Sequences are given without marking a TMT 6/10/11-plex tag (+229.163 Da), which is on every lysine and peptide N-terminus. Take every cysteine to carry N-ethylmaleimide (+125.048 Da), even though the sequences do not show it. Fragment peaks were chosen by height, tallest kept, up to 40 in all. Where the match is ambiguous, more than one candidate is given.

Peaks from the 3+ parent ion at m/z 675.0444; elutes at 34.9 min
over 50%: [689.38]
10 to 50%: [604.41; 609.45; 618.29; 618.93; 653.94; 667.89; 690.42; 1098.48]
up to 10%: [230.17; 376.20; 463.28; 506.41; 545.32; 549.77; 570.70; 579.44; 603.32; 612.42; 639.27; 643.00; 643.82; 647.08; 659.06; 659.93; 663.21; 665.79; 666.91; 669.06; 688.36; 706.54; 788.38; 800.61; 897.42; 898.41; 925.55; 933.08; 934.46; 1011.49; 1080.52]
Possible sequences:
  AAACVQLSHVPESK - confident
PTMs: only the fixed ones
Precursor mass error: +6.9 ppm
Matched intensity: 69%
Cleavages seen: 7 of 13
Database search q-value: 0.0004
Protein: AHNAK nucleoprotein 2 (Ahnak2, A0A7N9VR94)
Residues: 2962-2975
Protein's organism: Mus musculus
Assignments:
* 376.20 = y_1
* 463.28 = y_2
* 506.41 = b_7^2
* 549.77 = b_8^2
* 609.45 = b_9-18^2
* 618.29 = b_9^2
* 667.89 = b_10^2
* 689.38 = y_4
* 690.42 = y_4+i
* 788.38 = y_5
* 898.41 = b_6
* 925.55 = y_6
* 1011.49 = b_7
* 1080.52 = b_8-18
* 1098.48 = b_8

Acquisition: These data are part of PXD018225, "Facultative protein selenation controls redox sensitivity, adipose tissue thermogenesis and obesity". Sample organism: Mus musculus. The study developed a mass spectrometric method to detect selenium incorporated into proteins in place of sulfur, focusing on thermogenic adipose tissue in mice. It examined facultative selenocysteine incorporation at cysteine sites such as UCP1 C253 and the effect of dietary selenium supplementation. The peptides result from digestion with trypsin. Precursors were fragmented using CID; instrument: LTQ Orbitrap Velos. The fragment scans are low resolution (about ±0.5 m/z).